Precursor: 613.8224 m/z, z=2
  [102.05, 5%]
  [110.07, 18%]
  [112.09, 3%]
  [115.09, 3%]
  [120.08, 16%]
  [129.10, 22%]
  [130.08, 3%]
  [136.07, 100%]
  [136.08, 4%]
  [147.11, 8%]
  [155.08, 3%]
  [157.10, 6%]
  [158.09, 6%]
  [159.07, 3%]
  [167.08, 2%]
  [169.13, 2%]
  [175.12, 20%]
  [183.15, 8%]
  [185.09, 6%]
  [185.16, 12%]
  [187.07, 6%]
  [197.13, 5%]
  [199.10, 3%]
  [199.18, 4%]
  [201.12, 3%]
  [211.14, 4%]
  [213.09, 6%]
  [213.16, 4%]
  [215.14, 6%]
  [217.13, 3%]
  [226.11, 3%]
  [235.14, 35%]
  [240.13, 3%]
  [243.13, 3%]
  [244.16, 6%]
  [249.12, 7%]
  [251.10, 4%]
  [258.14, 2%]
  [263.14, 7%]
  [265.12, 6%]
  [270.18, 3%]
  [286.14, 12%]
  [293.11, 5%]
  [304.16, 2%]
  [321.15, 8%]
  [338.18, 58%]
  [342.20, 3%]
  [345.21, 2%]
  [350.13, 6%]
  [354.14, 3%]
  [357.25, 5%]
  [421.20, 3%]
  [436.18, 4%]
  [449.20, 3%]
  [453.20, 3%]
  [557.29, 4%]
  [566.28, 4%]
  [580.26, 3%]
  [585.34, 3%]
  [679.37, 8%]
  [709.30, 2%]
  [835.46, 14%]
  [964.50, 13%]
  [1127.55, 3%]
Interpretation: VYEGVIIDYR [99%]
Mods: none
Chemical formula: C57H87N13O17
Error: -3.3 ppm
Intensity explained: 71%
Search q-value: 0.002
Specificity: one end was not made by the enzyme
Assignments:
102.05 → immonium E
112.09 → immonium R-17
129.10 → int(GV-28)
136.07 → immonium Y
157.10 → int(GV)
158.09 → y1-17
159.07 → int(EG-28)
175.12 → y1
185.16 → int(VI-28)
187.07 → int(EG)
213.16 → int(VI)
235.14 → a2
263.14 → b2
265.12 → int(YE-28)
270.18 → int(GVI)
286.14 → int(EGV)
293.11 → int(YE)
321.15 → y2-17
338.18 → y2
342.20 → int(IID)
350.13 → int(YEG)
421.20 → a4
436.18 → y3-17
449.20 → b4
453.20 → y3
566.28 → y4
679.37 → y5
835.46 → y7
964.50 → y8
1127.55 → y9

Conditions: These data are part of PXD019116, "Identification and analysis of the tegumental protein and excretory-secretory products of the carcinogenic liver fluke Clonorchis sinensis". The study covers Rattus norvegicus and Clonorchis sinensis. The peptides come from proteins digested with trypsin. Instrument | LTQ Orbitrap Elite.